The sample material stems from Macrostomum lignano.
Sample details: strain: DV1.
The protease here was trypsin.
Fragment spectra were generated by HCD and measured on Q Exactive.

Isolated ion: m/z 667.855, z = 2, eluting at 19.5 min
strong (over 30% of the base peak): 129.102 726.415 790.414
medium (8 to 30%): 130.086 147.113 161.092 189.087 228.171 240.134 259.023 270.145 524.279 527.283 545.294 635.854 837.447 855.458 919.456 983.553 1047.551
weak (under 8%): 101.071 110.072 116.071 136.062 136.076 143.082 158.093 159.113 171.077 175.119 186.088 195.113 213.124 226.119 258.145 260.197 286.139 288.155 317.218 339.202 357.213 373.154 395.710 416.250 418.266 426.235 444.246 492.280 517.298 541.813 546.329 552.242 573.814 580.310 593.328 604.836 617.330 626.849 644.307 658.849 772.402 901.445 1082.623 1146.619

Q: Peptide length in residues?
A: Its length is 12 residues.

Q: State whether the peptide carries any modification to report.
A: Yes, record oxidation on M7.

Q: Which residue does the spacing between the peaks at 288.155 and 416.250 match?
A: The interval measures 128.095 and matches lysine (K), residue mass 128.095.

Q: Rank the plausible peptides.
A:
1) TSVKEPM[+15.9949]QTGIK, probability 99%

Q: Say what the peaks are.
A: 101.071 [imm. Q]; 129.102 [y1-H2O]; 130.086 [y1-NH3]; 147.113 [y1]; 161.092 [a2]; 171.077 [b2-H2O]; 189.087 [b2]; 228.171 [internal-VK]; 240.134 [internal-KE-H2O]; 258.145 [internal-KE]; 260.197 [y2]; 270.145 [b3-H2O]; 288.155 [b3]; 317.218 [y3]; 339.202 [internal-VKE-H2O]; 357.213 [internal-VKE]; 373.154 [internal-PM[+15.9949]Q]; 395.710 [y7 2+]; 416.250 [b4]; 418.266 [y4]; 444.246 [internal-SVKE]; 492.280 [y9-CH4SO 2+]; 517.298 [a5]; 524.279 [y9 2+]; 527.283 [b5-H2O]; 541.813 [y10-CH4SO 2+]; 545.294 [b5]; 546.329 [y5]; 573.814 [y10 2+]; 617.330 [y11 2+]; 635.854 [precursor-CH4SO 2+]; 644.307 [internal-PM[+15.9949]QTGI]; 658.849 [precursor-H2O 2+]; 726.415 [y7-CH4SO]; 772.402 [y7-H2O]; 790.414 [y7]; 855.458 [y8-CH4SO]; 901.445 [y8-H2O]; 919.456 [y8]; 983.553 [y9-CH4SO]; 1047.551 [y9]; 1082.623 [y10-CH4SO]; 1146.619 [y10]

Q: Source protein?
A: AAA domain-containing protein (A0A1I8GVT8), residues 1688 to 1699 (shared; other genes: 6).

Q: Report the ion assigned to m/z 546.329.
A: The annotation at m/z 546.329 is y5, which stands for the last 5 residues (QTGIK), charge 1+.

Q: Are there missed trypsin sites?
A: Yes, 1: after K4.